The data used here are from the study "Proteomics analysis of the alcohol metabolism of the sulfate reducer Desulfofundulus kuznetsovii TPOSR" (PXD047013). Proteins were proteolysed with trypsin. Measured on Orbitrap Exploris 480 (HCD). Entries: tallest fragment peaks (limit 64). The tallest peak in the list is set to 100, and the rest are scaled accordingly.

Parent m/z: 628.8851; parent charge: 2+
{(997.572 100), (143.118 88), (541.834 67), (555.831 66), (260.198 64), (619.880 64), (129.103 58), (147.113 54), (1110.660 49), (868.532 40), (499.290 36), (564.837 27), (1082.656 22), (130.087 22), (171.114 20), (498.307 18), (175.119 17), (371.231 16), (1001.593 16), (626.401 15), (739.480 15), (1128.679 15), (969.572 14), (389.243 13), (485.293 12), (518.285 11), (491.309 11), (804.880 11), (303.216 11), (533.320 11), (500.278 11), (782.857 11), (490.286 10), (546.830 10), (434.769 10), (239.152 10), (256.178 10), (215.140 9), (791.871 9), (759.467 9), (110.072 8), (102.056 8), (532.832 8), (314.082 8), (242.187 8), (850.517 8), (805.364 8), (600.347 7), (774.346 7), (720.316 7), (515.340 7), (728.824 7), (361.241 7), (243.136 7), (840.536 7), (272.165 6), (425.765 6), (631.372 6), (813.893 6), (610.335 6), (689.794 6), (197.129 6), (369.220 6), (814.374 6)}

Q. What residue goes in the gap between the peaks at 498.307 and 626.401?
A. A residue mass of 128.095, that of lysine (K), matches the observed gap of 128.094.

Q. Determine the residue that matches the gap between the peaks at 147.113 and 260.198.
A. That is a gap of 113.085, so it matches leucine or isoleucine (L/I) (residue mass 113.084).

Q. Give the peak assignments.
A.
- 147.113: y1 +K
- 260.198: y2 +L
- 389.243: y3 +E
- 518.285: y4 +E
- 631.372: y5 +L
- 759.467: y6 +K
- 1001.593: y8 +LE
- 256.178: b2 +VR
- 498.307: b4 +LE
- 626.401: b5 +K
- 739.480: b6 +L
- 868.532: b7 +E
- 434.769: b7 2+
- 997.572: b8 +E
- 499.290: b8 2+
- 1110.660: b9 +L
- 555.831: b9 2+
- 129.103: y1-H2O
- 130.087: y1-NH3
- 242.187: y2-H2O
- 371.231: y3-H2O
- 500.278: y4-H2O
- 239.152: b2-NH3
- 361.241: b6-H2O 2+
- 850.517: b7-H2O
- 425.765: b7-H2O 2+
- 490.286: b8-H2O 2+
- 546.830: b9-H2O 2+
- 840.536: a7
- 969.572: a8
- 1082.656: a9
- 619.880: precursor-H2O 2+
- 215.140: internal LE-CO
- 243.136: internal LE
- 102.056: imm. E

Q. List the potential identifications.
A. VRLEKLEELK - 0.99

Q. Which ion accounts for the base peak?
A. The peak at m/z 997.572 comes from b8, that is, the first 8 residues (VRLEKLEE), charge 1+.